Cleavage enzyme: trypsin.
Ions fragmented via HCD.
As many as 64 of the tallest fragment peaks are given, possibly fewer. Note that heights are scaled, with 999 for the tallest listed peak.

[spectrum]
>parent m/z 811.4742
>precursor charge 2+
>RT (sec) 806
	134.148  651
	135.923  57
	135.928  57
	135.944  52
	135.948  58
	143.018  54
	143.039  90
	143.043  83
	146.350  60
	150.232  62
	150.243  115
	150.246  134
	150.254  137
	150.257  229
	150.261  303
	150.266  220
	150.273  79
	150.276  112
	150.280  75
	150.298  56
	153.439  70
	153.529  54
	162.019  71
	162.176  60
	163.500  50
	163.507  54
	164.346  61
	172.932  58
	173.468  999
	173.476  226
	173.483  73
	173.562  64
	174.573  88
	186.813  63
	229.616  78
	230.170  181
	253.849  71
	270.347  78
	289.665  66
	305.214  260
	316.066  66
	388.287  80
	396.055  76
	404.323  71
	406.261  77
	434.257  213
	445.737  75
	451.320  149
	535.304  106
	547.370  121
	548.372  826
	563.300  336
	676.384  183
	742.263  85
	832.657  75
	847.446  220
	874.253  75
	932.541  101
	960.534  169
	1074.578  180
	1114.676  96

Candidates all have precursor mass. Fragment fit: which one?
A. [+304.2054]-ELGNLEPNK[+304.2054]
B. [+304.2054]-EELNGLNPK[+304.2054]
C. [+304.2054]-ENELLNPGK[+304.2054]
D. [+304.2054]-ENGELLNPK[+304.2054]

Option B, [+304.2054]-EELNGLNPK[+304.2054].

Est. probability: 0.99
Interpreted peaks: 451.320 y(1) | 548.372 y(2) | 434.257 b(1) | 563.300 b(2) | 676.384 b(3) | 847.446 b(5) | 960.534 b(6) | 1074.578 b(7) | 406.261 a(1) | 535.304 a(2) | 932.541 a(6) | 305.214 tag ion